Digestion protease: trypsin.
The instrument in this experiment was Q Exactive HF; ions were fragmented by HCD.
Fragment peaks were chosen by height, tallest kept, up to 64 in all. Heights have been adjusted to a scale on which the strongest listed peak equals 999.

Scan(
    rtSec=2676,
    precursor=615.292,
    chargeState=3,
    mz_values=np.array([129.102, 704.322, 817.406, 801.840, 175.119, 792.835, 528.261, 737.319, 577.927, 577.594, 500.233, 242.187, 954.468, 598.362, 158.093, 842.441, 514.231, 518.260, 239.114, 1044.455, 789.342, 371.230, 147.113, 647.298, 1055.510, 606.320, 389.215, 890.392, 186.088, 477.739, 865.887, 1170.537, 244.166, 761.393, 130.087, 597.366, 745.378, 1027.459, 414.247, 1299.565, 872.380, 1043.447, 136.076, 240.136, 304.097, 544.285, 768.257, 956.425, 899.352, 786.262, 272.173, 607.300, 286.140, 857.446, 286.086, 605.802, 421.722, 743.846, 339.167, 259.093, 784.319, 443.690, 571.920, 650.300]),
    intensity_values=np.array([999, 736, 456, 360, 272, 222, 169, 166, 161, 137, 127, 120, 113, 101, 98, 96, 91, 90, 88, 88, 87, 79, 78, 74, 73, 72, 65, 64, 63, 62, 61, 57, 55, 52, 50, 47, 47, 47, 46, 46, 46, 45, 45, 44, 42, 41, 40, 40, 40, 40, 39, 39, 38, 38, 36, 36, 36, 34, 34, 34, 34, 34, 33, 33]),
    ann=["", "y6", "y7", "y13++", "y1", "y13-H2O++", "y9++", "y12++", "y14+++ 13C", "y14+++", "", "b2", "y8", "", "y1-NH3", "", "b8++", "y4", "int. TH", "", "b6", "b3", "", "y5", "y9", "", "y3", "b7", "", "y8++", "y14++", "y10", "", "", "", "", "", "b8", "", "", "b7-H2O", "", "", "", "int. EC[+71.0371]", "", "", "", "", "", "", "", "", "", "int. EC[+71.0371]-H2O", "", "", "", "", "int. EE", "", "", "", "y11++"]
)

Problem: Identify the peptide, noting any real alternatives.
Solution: {"LKEC[+71.0371]EDTHLGEEVDR": 0.90}